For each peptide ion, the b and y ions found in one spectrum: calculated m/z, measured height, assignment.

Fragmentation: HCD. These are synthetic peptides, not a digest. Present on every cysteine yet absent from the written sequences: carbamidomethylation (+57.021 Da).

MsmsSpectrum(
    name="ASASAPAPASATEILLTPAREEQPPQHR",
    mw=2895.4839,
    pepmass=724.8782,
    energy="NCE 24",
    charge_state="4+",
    mzs=[159.076, 175.119, 230.114, 317.146, 317.675, 388.183, 448.897, 482.580, 485.235, 537.289, 556.273, 557.969, 595.664, 624.316, 634.342, 638.678, 653.325, 672.360, 672.842, 696.039, 723.366, 724.362, 762.401, 779.908, 781.080, 804.759, 811.394, 836.450, 837.110, 860.789, 882.432, 889.800, 892.992, 908.131, 913.479, 939.010, 957.513, 983.479, 1008.037, 1043.556, 1087.072, 1112.522, 1122.590, 1171.117, 1206.635, 1225.606, 1255.161, 1338.690],
    intensities=[0.06, 0.01, 0.05, 0.07, 0.02, 0.21, 0.01, 0.01, 0.01, 0.01, 0.02, 0.02, 0.01, 0.01, 0.03, 0.01, 0.01, 0.01, 0.22, 0.01, 0.25, 0.10, 0.01, 0.32, 0.64, 0.07, 0.01, 0.21, 1.00, 0.12, 0.01, 0.01, 0.09, 0.01, 0.01, 0.01, 0.04, 0.01, 0.05, 0.02, 0.04, 0.03, 0.01, 0.14, 0.01, 0.01, 0.01, 0.01],
    annotation=["b2", "y1", "b3", "b4", "y5^2", "b5", "y11^3", "y12^3", "b6", "y4", "b7", "y14^3", "y15^3", "y10^2", "y5", "y16^3", "b8", "y17^3", "y11^2", "y18^3", "y12^2", "b9", "y6", "y13^2", "y21^3", "y22^3", "b10", "y14^2", "y23^3", "y24^3", "b11", "y25^3", "y15^2", "b27^3", "y26^3", "b20^2", "y16^2", "b12", "y17^2", "y18^2", "y19^2", "b13", "y20^2", "y21^2", "y22^2", "b14", "y23^2", "b15"]
)

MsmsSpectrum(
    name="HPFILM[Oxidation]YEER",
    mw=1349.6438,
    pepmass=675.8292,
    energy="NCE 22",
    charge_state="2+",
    mzs=[175.119, 235.119, 304.162, 495.271, 596.267, 607.300, 743.303, 969.471, 1047.497, 1116.539, 1213.592],
    intensities=[0.05, 0.61, 0.11, 0.03, 0.02, 1.00, 0.02, 0.07, 0.04, 0.44, 0.17],
    annotation=["y1", "b2", "y2", "b4", "y4", "y9^2", "y5", "y7", "b8", "y8", "y9"]
)

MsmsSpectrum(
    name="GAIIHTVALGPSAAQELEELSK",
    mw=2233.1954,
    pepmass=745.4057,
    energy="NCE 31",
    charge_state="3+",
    mzs=[129.066, 147.113, 234.145, 242.150, 347.229, 355.234, 438.769, 467.279, 476.271, 488.253, 492.293, 515.806, 523.772, 559.322, 593.341, 594.840, 605.314, 630.359, 651.333, 679.844, 692.409, 718.398, 736.386, 758.910, 763.446, 821.438, 847.441, 876.530, 933.552, 940.492, 975.499, 1046.536, 1117.573, 1188.674, 1204.606, 1259.711, 1301.658, 1358.680],
    intensities=[0.04, 0.24, 0.51, 0.31, 0.30, 0.05, 0.03, 0.18, 0.55, 0.09, 0.14, 0.04, 0.05, 0.11, 0.24, 0.09, 0.45, 0.10, 0.64, 0.18, 0.33, 0.69, 0.06, 0.10, 0.98, 0.13, 0.81, 1.00, 1.00, 0.07, 0.70, 0.71, 0.29, 0.05, 0.22, 0.09, 0.09, 0.11],
    annotation=["b2", "y1", "y2", "b3", "y3", "b4", "b9^2", "b10^2", "y4", "y8^2", "b5", "b11^2", "y9^2", "b12^2", "b6", "b13^2", "y5", "b14^2", "y12^2", "y13^2", "b7", "y6", "y14^2", "b16^2", "b8", "y16^2", "y7", "b9", "b10", "y18^2", "y8", "y9", "y10", "b13", "y11", "b14", "y12", "y13"]
)

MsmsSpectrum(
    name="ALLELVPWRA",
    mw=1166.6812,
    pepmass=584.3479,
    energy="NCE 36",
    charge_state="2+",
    mzs=[185.128, 246.156, 298.213, 427.255, 432.235, 529.288, 540.339, 628.357, 741.441, 870.483, 983.567, 1096.651],
    intensities=[0.38, 0.04, 0.15, 0.12, 0.03, 1.00, 0.02, 0.42, 0.57, 0.53, 0.31, 0.01],
    annotation=["b2", "y2", "b3", "b4", "y3", "y4", "b5", "y5", "y6", "y7", "y8", "y9"]
)

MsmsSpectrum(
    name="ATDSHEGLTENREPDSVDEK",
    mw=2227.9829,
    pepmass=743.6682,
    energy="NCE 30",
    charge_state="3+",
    mzs=[147.113, 173.092, 276.155, 288.119, 375.151, 391.182, 395.185, 490.251, 512.210, 577.283, 594.778, 641.253, 656.300, 659.299, 698.274, 709.823, 720.821, 766.365, 789.362, 794.876, 811.358, 826.861, 859.397, 870.377, 919.911, 927.927, 971.443, 977.425, 1028.956, 1041.448, 1041.946],
    intensities=[0.44, 0.15, 0.96, 0.08, 0.05, 0.23, 0.03, 0.05, 0.27, 0.32, 0.33, 0.30, 0.07, 0.06, 0.07, 0.17, 0.15, 0.07, 0.20, 0.59, 0.09, 0.32, 0.47, 0.20, 0.10, 0.25, 0.20, 1.00, 0.37, 0.13, 0.20],
    annotation=["y1", "b2", "y2", "b3", "b4", "y3", "y7^2", "y4", "b5", "y5", "y10^2", "b6", "b12^2", "y11^2", "b7", "y12^2", "b13^2", "y13^2", "y7", "y14^2", "b8", "b15^2", "y15^2", "b16^2", "b17^2", "y16^2", "y17^2", "b18^2", "y18^2", "b10", "b19^2"]
)

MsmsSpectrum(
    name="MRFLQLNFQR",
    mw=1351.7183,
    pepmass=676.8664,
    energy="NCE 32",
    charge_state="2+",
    mzs=[175.119, 288.149, 303.178, 338.684, 435.217, 450.246, 452.247, 525.781, 533.296, 548.301, 564.289, 611.346, 676.360, 677.373, 789.444, 805.432, 903.487, 918.516, 1050.555, 1065.584, 1178.614],
    intensities=[0.04, 0.02, 0.01, 0.01, 0.01, 0.01, 0.01, 0.01, 0.01, 0.01, 0.01, 0.01, 0.08, 1.00, 0.01, 0.02, 0.02, 0.02, 0.01, 0.04, 0.02],
    annotation=["y1", "b2", "y2", "b5^2", "b3", "y3", "b7^2", "b8^2", "y8^2", "b4", "y4", "y9^2", "b5", "y5", "b6", "y6", "b7", "y7", "b8", "y8", "b9"]
)

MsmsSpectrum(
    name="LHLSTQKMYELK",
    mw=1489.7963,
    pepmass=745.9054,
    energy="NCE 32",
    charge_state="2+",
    mzs=[147.113, 251.150, 260.197, 364.234, 389.239, 451.266, 470.252, 470.258, 520.776, 551.789, 552.303, 552.314, 564.292, 616.311, 620.834, 672.853, 680.373, 683.343, 689.363, 808.468, 811.438, 939.497, 939.508, 1040.544, 1102.571, 1127.577, 1231.614, 1240.661, 1344.698, 1377.719],
    intensities=[0.11, 1.00, 0.17, 0.30, 0.03, 0.03, 0.01, 0.01, 0.01, 0.01, 0.06, 0.06, 0.01, 0.02, 0.04, 0.01, 0.06, 0.07, 0.25, 0.02, 0.05, 0.04, 0.04, 0.05, 0.02, 0.24, 0.06, 0.30, 0.02, 0.01],
    annotation=["y1", "b2", "y2", "b3", "y3", "b4", "y7^2", "b8^2", "y8^2", "b9^2", "y4", "b5", "y9^2", "b10^2", "y10^2", "b11^2", "b6", "y5", "y11^2", "b7", "y6", "y7", "b8", "y8", "b9", "y9", "b10", "y10", "b11", "y11"]
)

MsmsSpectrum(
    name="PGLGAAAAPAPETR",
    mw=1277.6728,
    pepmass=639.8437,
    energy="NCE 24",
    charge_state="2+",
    mzs=[155.081, 175.119, 268.166, 276.167, 325.187, 396.224, 467.261, 502.262, 538.298, 562.807, 573.299, 591.317, 609.336, 670.352, 706.388, 741.389, 777.425, 812.426, 883.463, 954.500, 1003.521, 1011.522, 1104.568, 1124.606, 1181.627],
    intensities=[0.11, 0.03, 0.17, 0.18, 0.10, 0.28, 0.28, 0.08, 0.29, 0.03, 0.03, 0.08, 0.57, 1.00, 0.01, 0.41, 0.04, 0.41, 0.30, 0.07, 0.07, 0.17, 0.01, 0.03, 0.02],
    annotation=["b2", "y1", "b3", "y2", "b4", "b5", "b6", "y4", "b7", "y12^2", "y5", "y13^2", "b8", "y6", "b9", "y7", "b10", "y8", "y9", "y10", "b12", "y11", "b13", "y12", "y13"]
)

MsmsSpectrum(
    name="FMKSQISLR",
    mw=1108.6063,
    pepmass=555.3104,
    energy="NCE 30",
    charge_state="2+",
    mzs=[175.119, 279.116, 288.203, 375.235, 407.211, 416.256, 481.776, 488.319, 494.243, 616.378, 622.302, 703.410, 735.386, 822.418, 831.505, 935.502, 962.545],
    intensities=[0.08, 0.08, 0.02, 0.11, 0.02, 0.71, 0.26, 0.10, 0.05, 0.19, 0.02, 1.00, 0.02, 0.01, 0.68, 0.01, 0.06],
    annotation=["y1", "b2", "y2", "y3", "b3", "y7^2", "y8^2", "y4", "b4", "y5", "b5", "y6", "b6", "b7", "y7", "b8", "y8"]
)